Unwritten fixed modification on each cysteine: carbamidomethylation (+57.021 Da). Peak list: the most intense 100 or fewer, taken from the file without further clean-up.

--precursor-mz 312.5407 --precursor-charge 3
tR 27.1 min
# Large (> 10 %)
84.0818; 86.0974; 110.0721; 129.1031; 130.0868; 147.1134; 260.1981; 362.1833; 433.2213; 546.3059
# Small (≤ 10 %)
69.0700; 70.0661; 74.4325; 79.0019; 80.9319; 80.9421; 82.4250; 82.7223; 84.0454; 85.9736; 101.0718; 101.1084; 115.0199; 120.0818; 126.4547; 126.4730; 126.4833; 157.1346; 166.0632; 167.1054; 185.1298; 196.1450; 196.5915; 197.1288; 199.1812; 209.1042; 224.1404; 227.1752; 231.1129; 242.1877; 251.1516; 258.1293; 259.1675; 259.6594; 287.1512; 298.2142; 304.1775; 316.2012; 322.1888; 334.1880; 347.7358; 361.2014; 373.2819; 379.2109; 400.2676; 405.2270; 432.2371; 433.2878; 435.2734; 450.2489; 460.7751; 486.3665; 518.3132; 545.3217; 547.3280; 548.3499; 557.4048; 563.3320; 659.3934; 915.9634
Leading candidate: QLHALILK, 0.99
PTMs: none
Error: +4.1 ppm
Matched intensity: 86%
Cleavages seen: 6 of 7
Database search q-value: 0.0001
Source protein: ECM29 protein (SMACR_01454, A0A8S8ZUE5)
Residues: 465-472
Taxon: Sordaria macrospora
Fragment ions:
| m/z | ion |
|---|---|
| 84.0454 | imm Q-NH3 |
| 84.0818 | imm K-NH3 |
| 86.0974 | imm L/I |
| 101.0718 | a1 |
| 101.1084 | imm K |
| 110.0721 | imm H |
| 129.1031 | y1-H2O |
| 130.0868 | y1-NH3 |
| 147.1134 | y1 |
| 157.1346 | int AL-CO |
| 185.1298 | int AL |
| 199.1812 | int LI-CO |
| 209.1042 | int HA |
| 224.1404 | b2-H2O |
| 227.1752 | int LI |
| 242.1877 | y2-H2O |
| 251.1516 | int LH |
| 260.1981 | y2 |
| 298.2142 | int ALI |
| 322.1888 | int LHA |
| 347.7358 | y6^2 |
| 361.2014 | b3-H2O |
| 362.1833 | b3-NH3 |
| 373.2819 | y3 |
| 379.2109 | b3 |
| 432.2371 | b4-H2O |
| 433.2213 | b4-NH3 |
| 435.2734 | int LHAL |
| 450.2489 | b4 |
| 486.3665 | y4 |
| 545.3217 | b5-H2O |
| 546.3059 | b5-NH3 |
| 557.4048 | y5 |
| 563.3320 | b5 |
| 659.3934 | b6-NH3 |

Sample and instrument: In terms of species, the sample is from Sordaria macrospora. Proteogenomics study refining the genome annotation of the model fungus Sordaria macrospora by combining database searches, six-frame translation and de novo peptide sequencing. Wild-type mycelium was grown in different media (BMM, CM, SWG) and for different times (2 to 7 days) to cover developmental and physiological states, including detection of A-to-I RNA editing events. Recorded for this sample: strain: R19027 (wild type); genotype: wild type; genome: PRJNA391581; material: mycelium; time: 7 days; medium: BMM liquid medium; method: trypsin digestion, pH 8. The proteins were cleaved with trypsin.